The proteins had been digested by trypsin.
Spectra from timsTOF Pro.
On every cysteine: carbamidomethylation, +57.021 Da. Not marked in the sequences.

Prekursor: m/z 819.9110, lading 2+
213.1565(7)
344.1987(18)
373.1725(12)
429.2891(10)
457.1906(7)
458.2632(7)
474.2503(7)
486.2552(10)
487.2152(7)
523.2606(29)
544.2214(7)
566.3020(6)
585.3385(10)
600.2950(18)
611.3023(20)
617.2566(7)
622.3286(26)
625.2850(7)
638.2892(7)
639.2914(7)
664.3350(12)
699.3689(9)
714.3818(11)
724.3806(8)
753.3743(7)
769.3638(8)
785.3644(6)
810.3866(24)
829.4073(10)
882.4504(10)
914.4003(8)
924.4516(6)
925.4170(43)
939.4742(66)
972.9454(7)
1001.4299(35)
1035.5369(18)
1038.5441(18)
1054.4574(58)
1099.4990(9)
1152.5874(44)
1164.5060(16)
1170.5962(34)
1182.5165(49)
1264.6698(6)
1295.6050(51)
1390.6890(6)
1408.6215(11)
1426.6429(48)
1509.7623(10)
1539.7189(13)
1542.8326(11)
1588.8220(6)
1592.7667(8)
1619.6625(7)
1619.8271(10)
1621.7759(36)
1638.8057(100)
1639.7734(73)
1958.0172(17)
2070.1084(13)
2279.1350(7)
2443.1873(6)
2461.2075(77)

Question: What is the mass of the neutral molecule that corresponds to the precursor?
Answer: M = (m/z − 1.00728) × 2 = 1637.807 Da.

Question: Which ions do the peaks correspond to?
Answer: {"y10": 1054.4574, "y12": 1295.6050, "y11": 1182.5165, "y13": 1426.6429, "y9": 925.4170, "y5": 523.2606, "y6": 622.3286, "y8": 810.3866, "b3": 344.1987, "y11-H2O": 1164.5060, "y14": 1539.7189, "y13-H2O": 1408.6215, "b6": 714.3818, "b5": 585.3385, "b7": 829.4073, "b10-NH3": 1099.4990, "b2": 213.1565, "y12-H2O++": 639.2914, "y7": 753.3743}

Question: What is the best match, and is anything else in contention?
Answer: VLMLQEDGMVSGFGR
Confidence: 0.90
Probably mixed in: TGVDINVGSALYVSDK (2+, m/z 819.42): b4 373.1725, b5 486.2552, b6 600.2950, y5 611.3023, b7 699.3689, y6 724.3806, y8 882.4504, y9 939.4742, y10 1038.5441, y11 1152.5874